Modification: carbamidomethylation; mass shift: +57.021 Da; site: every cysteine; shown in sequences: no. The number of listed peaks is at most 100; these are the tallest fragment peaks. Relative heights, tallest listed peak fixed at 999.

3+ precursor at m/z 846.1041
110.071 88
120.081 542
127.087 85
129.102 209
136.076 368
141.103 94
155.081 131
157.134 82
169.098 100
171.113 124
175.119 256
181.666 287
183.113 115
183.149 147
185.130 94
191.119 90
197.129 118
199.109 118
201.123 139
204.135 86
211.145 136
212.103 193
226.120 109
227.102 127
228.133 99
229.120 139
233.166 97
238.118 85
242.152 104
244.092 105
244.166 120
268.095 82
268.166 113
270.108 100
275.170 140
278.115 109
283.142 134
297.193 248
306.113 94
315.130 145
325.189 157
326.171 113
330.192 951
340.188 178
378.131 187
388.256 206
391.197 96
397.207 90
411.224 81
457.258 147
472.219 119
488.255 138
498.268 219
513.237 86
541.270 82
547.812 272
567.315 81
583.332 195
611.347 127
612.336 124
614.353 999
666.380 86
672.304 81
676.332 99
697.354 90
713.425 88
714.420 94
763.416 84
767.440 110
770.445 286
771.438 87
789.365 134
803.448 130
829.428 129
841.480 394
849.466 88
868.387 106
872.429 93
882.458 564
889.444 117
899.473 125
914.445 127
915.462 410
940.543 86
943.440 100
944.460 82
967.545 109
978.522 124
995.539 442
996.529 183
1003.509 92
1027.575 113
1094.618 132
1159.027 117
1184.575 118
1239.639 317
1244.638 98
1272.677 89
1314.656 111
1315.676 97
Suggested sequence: SPFGVPGM[Oxidation]PGLAGLPGGLPDLSQMPK
Chance of being right: 0.90
Elemental formula: C114H182N28O33S2 | Error: +1.5 ppm | Share of listed intensity explained: 13% | Bonds covered: 7 of 25 | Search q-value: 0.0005 | Source protein: Signal recognition particle protein (ffh, P9WGD7) | Position in protein: 477-502
Assigned peaks:
m/z 120.081: imm F
m/z 129.102: y1-H2O
m/z 244.166: y2
m/z 488.255: b5
m/z 789.365: b8
m/z 868.387: b9-H2O
m/z 915.462: y8
m/z 943.440: b10
m/z 1184.575: b13
m/z 1239.639: y12

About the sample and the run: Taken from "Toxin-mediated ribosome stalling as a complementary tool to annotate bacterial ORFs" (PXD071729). In terms of species, the sample is from Mycobacterium tuberculosis H37Rv. The protein sample was treated with trypsin for digestion. Source instrument: Orbitrap Eclipse.